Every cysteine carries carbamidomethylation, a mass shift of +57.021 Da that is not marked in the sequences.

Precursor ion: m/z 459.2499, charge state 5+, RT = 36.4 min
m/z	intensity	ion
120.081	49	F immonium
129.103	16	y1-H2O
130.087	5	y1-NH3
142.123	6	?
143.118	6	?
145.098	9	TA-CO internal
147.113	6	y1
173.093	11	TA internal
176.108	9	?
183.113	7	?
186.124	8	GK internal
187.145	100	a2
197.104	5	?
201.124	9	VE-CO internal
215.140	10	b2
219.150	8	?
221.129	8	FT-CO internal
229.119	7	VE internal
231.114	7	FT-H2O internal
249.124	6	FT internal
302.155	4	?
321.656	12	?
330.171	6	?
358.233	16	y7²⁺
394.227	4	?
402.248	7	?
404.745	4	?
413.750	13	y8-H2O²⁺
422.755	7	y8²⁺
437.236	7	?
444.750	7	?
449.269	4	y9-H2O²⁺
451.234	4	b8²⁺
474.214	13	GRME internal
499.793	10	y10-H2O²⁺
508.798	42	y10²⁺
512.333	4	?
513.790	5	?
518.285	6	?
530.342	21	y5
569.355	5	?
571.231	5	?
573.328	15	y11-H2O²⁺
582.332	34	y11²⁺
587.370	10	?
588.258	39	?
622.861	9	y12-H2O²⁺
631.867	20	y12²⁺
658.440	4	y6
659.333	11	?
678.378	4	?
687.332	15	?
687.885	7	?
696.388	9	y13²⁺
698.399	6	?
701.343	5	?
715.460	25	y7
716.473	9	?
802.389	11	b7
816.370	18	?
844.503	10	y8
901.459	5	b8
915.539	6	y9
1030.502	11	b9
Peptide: TIGRMENVEVFTAEGKGRGLK [very strong]
Monoisotopic mass: 2291.2056 Da
Precursor mass error: +3.3 ppm
Bond coverage: 12 of 20
Protein match: Histone-lysine N-methyltransferase SMYD1 (SMYD1, Q8NB12)
Taxon: Homo sapiens
Neutral mass: 2291.213 Da
Order taken from the database: T1-I2, G3-N7, G17-L20

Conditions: The sample originates from Homo sapiens. Protease used: trypsin. The experiment used HCD for fragmentation.